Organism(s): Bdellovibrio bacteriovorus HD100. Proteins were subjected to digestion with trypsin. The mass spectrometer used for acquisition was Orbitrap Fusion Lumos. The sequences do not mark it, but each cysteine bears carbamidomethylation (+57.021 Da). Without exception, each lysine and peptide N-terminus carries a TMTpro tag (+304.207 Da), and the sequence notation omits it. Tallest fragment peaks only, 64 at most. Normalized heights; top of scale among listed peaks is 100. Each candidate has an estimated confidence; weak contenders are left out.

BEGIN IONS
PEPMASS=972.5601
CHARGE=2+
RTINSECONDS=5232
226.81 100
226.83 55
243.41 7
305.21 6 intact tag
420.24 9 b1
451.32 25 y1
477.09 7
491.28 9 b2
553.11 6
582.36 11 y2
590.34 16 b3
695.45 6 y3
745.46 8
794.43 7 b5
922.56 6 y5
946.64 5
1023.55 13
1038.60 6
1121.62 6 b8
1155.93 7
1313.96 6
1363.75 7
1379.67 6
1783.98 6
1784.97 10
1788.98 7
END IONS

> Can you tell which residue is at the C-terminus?
K = lysine.

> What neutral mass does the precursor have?
1943.106 Da, which is the difference m/z − 1.00728 multiplied by 2.

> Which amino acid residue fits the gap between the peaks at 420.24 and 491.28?
The gap is 71.04, which matches alanine (A), residue mass 71.04.

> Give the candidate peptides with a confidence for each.
DAVFGLDVQLMK (99%)